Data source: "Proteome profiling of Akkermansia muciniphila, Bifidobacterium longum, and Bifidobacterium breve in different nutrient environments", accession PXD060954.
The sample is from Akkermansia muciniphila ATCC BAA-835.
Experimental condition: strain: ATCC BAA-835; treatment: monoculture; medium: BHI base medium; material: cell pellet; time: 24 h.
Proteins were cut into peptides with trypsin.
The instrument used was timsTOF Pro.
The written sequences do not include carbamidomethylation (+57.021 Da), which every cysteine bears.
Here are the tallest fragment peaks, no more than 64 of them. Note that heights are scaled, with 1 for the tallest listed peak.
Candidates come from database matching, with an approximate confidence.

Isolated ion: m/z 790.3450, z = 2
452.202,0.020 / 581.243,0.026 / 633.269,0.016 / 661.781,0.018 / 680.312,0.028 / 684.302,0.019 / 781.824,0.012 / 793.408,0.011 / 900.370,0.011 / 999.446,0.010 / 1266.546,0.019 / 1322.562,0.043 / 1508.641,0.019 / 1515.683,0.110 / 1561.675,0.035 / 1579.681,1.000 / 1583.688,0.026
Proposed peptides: {"AWGHEVTDM(ox)GTMTK": 0.55, "AWGHEVTDMGTM(ox)TK": 0.40}
Positional isomers that this scan does not fully resolve.
Precursor neutral mass: 1578.675 Da
Identified fragments, assuming the first:
452.202,0.020 (b4) / 581.243,0.026 (b5) / 633.269,0.016 (y11^2+) / 661.781,0.018 (y12^2+) / 680.312,0.028 (b6) / 684.302,0.019 (y6) / 781.824,0.012 (precursor-NH3^2+) / 793.408,0.011 (?) / 900.370,0.011 (y8) / 999.446,0.010 (y9) / 1266.546,0.019 (?) / 1322.562,0.043 (y12) / 1508.641,0.019 (y13) / 1515.683,0.110 (?) / 1561.675,0.035 (?) / 1579.681,1.000 (precursor) / 1583.688,0.026 (?)